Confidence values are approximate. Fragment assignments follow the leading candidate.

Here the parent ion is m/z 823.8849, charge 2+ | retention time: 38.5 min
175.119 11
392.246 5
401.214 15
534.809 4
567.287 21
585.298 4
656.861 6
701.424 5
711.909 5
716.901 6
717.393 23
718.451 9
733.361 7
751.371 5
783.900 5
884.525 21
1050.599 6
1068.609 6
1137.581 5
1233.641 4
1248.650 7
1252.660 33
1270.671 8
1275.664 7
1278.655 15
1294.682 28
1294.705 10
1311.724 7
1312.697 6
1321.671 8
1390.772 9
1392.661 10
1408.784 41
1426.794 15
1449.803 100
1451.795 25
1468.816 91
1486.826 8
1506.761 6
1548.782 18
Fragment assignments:
* 175.119 = y1+
* 401.214 = y3+
* 392.246 = b1+
* 718.451 = b4+
* 567.287 = y5-H3PO4+
* 701.424 = b4-NH3+
* 884.525 = b6-H3PO4+
Best match: [TMTpro]-SAVRPS[Phospho]PS[Phospho]PER
Reliability: 0.90
Lower-ranked matches: nothing close
Modified residues: a TMTpro tag on the N-terminus, phosphorylation on S6 and phosphorylation on S8
Formula: C57[13C]7H110N18[15N]2O26P2
Calculated mass: 1645.7551 Da
Explained intensity: 14%
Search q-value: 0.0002

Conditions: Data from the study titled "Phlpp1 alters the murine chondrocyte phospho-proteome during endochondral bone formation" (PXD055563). Sample source (organism): Mus musculus. Experimental condition: material: chondrocytes; extract: phosphopeptide enriched (Fe-NTA); fraction: 08. Proteins were cut into peptides with trypsin. Measurements were performed with Orbitrap Fusion Lumos as the instrument.